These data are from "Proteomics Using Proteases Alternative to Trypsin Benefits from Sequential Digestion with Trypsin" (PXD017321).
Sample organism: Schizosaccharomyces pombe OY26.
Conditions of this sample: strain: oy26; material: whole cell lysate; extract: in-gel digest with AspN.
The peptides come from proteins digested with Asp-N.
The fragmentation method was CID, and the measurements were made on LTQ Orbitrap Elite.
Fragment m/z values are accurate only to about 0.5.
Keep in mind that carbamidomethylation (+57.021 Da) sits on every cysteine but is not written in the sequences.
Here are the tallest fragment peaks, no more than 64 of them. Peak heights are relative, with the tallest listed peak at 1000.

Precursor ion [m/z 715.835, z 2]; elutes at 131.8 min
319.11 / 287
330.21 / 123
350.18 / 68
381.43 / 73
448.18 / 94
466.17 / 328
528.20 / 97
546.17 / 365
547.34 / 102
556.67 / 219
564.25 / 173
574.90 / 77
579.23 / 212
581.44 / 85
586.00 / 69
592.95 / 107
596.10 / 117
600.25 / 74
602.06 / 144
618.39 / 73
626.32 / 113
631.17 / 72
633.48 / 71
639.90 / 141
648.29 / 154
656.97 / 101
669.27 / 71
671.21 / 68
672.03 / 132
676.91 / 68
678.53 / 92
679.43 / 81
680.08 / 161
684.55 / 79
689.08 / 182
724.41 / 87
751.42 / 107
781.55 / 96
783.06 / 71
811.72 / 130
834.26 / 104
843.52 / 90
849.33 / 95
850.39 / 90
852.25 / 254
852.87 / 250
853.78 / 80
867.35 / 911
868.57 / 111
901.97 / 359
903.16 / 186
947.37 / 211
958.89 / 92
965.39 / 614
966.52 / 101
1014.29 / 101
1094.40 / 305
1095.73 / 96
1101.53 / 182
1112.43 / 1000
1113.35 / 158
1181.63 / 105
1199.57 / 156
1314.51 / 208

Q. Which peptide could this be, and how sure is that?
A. DLTSFCQLFSNV
Assignment confidence: 99%

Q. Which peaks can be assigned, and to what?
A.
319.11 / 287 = y3
330.21 / 123 = b3
350.18 / 68 = none
381.43 / 73 = none
448.18 / 94 = y4-H2O
466.17 / 328 = y4
528.20 / 97 = none
546.17 / 365 = b5-H2O
547.34 / 102 = b5-H2O 13C
556.67 / 219 = none
564.25 / 173 = b5
574.90 / 77 = none
579.23 / 212 = y5
581.44 / 85 = none
586.00 / 69 = none
592.95 / 107 = none
596.10 / 117 = none
600.25 / 74 = none
602.06 / 144 = none
618.39 / 73 = none
626.32 / 113 = none
631.17 / 72 = none
633.48 / 71 = none
639.90 / 141 = none
648.29 / 154 = none
656.97 / 101 = none
669.27 / 71 = none
671.21 / 68 = none
672.03 / 132 = none
676.91 / 68 = none
678.53 / 92 = none
679.43 / 81 = none
680.08 / 161 = none
684.55 / 79 = none
689.08 / 182 = none
724.41 / 87 = none
751.42 / 107 = none
781.55 / 96 = none
783.06 / 71 = none
811.72 / 130 = none
834.26 / 104 = b7-H2O
843.52 / 90 = none
849.33 / 95 = y7-H2O
850.39 / 90 = none
852.25 / 254 = b7
852.87 / 250 = none
853.78 / 80 = none
867.35 / 911 = y7
868.57 / 111 = none
901.97 / 359 = none
903.16 / 186 = none
947.37 / 211 = b8-H2O
958.89 / 92 = none
965.39 / 614 = b8
966.52 / 101 = b8 13C
1014.29 / 101 = y8
1094.40 / 305 = b9-H2O
1095.73 / 96 = none
1101.53 / 182 = y9
1112.43 / 1000 = b9
1113.35 / 158 = b9 13C
1181.63 / 105 = none
1199.57 / 156 = b10
1314.51 / 208 = none

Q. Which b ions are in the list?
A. b3, b5, b7, b8, b9 and b10.

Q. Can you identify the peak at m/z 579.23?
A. That's y5 at m/z 579.23, in other words the last 5 residues (LFSNV), charge 1+.

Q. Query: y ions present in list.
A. y3, y4, y5, y7, y8 and y9.

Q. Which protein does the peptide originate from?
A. Uncharacterized calcium-binding protein C800.10c (SPBC800.10c, Q9HGL2), residues 259 to 270.